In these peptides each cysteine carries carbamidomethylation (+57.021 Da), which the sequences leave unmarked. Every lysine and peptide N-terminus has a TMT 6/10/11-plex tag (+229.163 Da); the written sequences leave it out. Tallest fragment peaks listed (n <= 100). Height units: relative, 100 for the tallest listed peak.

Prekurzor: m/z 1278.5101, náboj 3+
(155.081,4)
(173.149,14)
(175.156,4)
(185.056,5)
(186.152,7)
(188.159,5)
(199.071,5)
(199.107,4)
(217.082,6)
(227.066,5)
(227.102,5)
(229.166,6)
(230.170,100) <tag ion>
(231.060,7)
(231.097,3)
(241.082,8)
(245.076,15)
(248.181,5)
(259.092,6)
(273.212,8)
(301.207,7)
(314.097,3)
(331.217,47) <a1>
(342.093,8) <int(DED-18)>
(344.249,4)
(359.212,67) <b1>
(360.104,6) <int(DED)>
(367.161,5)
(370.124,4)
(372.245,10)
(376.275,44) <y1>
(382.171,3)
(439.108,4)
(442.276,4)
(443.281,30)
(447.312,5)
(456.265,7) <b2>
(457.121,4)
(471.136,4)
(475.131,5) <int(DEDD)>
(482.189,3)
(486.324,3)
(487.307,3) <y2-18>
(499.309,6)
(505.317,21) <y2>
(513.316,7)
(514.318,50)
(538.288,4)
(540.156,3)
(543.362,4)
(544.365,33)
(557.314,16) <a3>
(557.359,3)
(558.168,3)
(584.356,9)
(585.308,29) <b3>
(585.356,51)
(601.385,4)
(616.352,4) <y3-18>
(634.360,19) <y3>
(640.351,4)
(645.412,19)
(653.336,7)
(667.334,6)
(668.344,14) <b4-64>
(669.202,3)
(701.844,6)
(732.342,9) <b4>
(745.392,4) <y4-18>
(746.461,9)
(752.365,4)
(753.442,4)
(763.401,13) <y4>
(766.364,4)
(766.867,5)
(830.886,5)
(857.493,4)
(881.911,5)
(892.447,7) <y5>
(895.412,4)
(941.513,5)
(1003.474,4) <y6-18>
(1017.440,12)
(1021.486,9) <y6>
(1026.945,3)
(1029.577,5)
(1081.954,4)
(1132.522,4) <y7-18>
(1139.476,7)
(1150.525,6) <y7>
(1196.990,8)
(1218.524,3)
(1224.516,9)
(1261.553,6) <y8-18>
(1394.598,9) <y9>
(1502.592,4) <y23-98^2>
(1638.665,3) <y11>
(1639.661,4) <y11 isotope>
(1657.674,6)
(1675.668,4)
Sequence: EPEM(ox)PGPREES(ph)EEEEDEDDEEEEEEEK, probability 99%
Formula: C145[13C]8H232N33[15N]2O75PS; Theoretical neutral mass: 3832.5083 Da; Mass error: +0.0 ppm; Cleavages seen: 13 of 26; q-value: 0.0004; From protein: Protein DEK (DEK, P35659); Species: Homo sapiens; Observed mass: 3832.508 Da; Residues the ladder does not order: P5-D16, E17-D18, D19-E20

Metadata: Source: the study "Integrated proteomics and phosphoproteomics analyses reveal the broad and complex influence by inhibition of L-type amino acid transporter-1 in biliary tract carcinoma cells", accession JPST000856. This sample is of Homo sapiens origin. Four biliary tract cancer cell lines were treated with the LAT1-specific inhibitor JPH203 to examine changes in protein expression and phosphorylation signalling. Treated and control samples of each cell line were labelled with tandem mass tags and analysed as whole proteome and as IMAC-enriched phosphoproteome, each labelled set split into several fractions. Digestion protease: trypsin. The mass spectrometer used for acquisition was Q Exactive.